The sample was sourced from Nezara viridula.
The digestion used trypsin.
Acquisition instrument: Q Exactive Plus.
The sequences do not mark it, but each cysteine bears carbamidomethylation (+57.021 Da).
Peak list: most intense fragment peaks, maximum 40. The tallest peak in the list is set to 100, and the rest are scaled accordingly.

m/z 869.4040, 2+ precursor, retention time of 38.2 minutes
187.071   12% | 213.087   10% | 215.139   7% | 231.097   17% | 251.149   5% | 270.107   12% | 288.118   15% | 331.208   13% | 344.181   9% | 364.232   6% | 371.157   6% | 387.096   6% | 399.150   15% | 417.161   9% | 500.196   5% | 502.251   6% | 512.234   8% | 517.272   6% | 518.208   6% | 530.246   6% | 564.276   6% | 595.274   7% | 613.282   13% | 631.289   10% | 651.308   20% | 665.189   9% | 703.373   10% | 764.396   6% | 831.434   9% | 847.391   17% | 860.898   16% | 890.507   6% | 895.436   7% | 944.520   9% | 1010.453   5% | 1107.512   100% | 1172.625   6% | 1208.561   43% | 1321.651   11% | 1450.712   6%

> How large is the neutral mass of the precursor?
M = (m/z − 1.00728) × 2 = 1736.793 Da.

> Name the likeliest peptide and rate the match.
GETELTPDMISSGSWK (0.99)

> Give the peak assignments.
b2: 187.071
int PD: 213.087
int LT: 215.139
int ET: 231.097
b3-H2O: 270.107
b3: 288.118
int TEL: 344.181
b4-H2O: 399.150
b4: 417.161
a5: 502.251
b5-H2O: 512.234
b5: 530.246
y5: 564.276
b6-H2O: 613.282
b6: 631.289
y6: 651.308
y7: 764.396
p-NH3++: 860.898
y8: 895.436
y9: 1010.453
y10: 1107.512
y11: 1208.561
y12: 1321.651

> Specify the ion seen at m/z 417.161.
m/z 417.161 is due to b4, that is, the first 4 residues (GETE), charge 1+.

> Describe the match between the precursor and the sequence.
We calculate m/z 869.4036, so the error is +0.4 ppm.